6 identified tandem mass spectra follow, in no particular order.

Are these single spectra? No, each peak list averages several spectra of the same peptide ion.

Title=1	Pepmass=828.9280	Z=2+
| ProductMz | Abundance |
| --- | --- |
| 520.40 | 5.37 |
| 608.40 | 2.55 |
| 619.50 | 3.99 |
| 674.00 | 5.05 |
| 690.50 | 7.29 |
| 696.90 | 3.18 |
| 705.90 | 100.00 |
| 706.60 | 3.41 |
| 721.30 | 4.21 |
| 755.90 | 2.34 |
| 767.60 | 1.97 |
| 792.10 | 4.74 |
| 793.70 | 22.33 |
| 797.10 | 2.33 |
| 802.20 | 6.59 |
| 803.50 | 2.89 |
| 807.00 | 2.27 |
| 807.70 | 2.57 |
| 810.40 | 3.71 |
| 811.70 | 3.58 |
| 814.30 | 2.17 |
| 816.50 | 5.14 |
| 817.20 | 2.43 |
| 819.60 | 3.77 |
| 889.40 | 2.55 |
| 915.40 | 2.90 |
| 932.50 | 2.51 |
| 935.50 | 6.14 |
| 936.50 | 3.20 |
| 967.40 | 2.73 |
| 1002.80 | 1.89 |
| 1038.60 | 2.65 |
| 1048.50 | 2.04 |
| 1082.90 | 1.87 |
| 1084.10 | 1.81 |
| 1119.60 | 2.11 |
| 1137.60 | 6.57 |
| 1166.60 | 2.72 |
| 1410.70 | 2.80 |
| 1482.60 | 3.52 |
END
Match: FVPFSM(ox)EIAVM(ox)VVR, probability 99%
Peak labels:
y4: 520.40
y5: 619.50
y6: 690.50
y7: 803.50
y8: 932.50
y10: 1166.60
y12: 1410.70
y12²⁺: 705.90
b8: 967.40
b9: 1038.60
b10: 1137.60
b13: 1482.60
b10-H2O: 1119.60

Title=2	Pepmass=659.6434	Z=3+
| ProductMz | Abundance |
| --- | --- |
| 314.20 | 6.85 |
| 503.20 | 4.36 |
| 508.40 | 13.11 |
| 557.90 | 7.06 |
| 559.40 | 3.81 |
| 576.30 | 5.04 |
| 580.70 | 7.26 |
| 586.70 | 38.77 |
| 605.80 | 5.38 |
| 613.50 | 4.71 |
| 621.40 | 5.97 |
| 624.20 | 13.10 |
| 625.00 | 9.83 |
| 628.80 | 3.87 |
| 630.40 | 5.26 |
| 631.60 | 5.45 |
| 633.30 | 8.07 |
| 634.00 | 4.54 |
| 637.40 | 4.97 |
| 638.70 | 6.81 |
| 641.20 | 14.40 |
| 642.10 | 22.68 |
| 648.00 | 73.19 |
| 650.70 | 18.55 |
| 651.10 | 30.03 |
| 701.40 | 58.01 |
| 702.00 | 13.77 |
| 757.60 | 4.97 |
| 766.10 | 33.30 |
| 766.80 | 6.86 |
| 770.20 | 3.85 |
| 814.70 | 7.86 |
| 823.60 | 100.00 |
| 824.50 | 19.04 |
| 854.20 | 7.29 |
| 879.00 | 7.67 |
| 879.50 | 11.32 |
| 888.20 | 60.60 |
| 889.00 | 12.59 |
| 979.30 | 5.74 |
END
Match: DSEDETEGVSTIASQRPR, probability 90%
Peak labels:
y9²⁺: 508.40
y10²⁺: 557.90
y11²⁺: 586.70
y12²⁺: 651.10
y13²⁺: 701.40
y14²⁺: 766.10
y15²⁺: 823.60
y16²⁺: 888.20
b5: 576.30
y12-H2O²⁺: 642.10
b3-H2O: 314.20

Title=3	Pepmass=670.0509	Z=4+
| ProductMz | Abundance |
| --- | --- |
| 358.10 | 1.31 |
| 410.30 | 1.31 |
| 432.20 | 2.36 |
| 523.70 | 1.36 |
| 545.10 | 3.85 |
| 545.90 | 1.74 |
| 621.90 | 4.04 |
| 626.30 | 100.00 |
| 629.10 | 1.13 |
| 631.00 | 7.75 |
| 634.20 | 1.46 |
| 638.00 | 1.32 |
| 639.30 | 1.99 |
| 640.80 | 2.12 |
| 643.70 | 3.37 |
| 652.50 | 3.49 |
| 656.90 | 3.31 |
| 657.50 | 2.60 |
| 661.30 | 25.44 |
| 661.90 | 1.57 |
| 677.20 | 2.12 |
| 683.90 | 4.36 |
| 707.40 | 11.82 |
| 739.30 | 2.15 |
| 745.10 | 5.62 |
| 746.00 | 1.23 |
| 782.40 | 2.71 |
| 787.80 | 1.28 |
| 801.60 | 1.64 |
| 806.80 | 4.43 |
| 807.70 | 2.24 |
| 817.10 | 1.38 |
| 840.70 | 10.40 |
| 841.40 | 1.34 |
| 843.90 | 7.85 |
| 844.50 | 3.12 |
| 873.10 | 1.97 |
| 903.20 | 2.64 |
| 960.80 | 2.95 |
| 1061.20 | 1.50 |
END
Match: ASTGQLAEDGDTSSQHEDSSEELKR, probability 90%
Peak labels:
y16²⁺: 903.20
y17³⁺: 640.80
y19³⁺: 707.40
y20³⁺: 745.10
y22³⁺: 806.80
y23³⁺: 840.70

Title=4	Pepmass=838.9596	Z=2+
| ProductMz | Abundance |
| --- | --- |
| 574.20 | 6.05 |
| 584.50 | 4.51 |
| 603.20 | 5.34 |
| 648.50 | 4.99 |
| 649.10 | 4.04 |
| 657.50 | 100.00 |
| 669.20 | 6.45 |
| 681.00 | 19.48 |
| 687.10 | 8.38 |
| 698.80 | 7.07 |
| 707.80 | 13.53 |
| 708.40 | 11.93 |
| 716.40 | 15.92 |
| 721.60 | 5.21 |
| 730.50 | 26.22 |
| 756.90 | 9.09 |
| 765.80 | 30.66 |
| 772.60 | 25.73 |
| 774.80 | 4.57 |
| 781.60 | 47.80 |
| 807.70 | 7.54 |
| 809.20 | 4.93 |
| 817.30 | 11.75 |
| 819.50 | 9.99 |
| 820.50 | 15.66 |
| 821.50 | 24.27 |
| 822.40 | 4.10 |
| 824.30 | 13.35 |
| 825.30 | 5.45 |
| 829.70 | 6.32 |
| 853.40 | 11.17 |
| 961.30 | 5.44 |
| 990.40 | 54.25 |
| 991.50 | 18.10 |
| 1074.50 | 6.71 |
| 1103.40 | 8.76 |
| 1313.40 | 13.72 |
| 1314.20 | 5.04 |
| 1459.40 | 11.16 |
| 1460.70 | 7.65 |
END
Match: DFTPLIHHLTNAVAK, probability 99%
Peak labels:
y6: 603.20
y7: 716.40
y8: 853.40
y9: 990.40
y10: 1103.40
y12: 1313.40
y12²⁺: 657.50
y13²⁺: 707.80
y14²⁺: 781.60
b5: 574.20
b6: 687.10
b7: 824.30
b8: 961.30
b9: 1074.50
b12²⁺: 681.00
b13: 1459.40
b13²⁺: 730.50
b14²⁺: 765.80
y13-H2O²⁺: 698.80
b6-H2O: 669.20
precursor-H2O²⁺: 829.70
b7+i: 825.30
y9+i: 991.50

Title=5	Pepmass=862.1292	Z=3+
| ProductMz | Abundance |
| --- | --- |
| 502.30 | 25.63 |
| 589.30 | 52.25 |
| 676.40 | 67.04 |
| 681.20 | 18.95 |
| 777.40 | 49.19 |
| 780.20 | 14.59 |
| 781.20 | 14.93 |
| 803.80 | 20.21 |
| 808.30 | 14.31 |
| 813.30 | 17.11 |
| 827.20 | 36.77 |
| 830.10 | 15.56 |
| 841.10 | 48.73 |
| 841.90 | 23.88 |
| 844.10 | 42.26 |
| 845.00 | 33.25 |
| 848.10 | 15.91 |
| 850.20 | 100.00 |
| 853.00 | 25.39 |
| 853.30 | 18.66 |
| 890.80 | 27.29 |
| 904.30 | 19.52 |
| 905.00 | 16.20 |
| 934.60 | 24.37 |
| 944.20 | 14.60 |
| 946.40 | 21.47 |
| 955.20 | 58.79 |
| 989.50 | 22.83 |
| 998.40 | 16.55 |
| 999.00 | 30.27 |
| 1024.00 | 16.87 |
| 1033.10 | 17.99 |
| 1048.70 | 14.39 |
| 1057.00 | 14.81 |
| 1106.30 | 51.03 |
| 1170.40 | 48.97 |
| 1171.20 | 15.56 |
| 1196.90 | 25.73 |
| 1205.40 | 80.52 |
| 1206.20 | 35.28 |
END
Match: ETGQLAVVKPIVGWSELTSSQQAR, probability 90%
Peak labels:
y4: 502.30
y5: 589.30
y6: 676.40
y7: 777.40
y15²⁺: 830.10
b16²⁺: 848.10
b17²⁺: 905.00
b18²⁺: 955.20
b19²⁺: 999.00
b21²⁺: 1106.30
b22²⁺: 1170.40
y17-H2O²⁺: 934.60
b20-H2O²⁺: 1033.10

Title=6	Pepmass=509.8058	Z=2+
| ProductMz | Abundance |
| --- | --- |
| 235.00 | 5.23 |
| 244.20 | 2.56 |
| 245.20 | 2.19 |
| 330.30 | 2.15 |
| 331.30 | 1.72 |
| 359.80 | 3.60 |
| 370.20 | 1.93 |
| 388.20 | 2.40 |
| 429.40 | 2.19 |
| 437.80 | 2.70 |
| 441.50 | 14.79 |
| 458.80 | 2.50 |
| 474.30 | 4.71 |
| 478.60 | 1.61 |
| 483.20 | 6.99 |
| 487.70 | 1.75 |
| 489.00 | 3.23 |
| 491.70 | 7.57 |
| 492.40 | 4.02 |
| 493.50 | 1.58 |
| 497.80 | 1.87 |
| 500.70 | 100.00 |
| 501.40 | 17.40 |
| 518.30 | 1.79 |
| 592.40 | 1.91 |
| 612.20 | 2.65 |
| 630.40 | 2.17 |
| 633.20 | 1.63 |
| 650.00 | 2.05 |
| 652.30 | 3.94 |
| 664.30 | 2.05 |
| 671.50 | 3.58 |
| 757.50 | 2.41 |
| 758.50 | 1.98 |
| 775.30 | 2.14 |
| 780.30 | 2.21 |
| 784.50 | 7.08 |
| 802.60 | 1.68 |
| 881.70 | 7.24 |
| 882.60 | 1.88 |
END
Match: HPLIQVSPK, probability 98%
Peak labels:
y2: 244.20
y7: 784.50
y8: 881.70
y8²⁺: 441.50
b2: 235.00
b7: 775.30
b3-H2O: 330.30
b7-H2O: 757.50
precursor-H2O²⁺: 500.70
y8+i: 882.60

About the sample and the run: Sampled organism(s): Schizosaccharomyces pombe. Ion dissociation was performed by CID. Fragment m/z values are accurate only to about 0.5.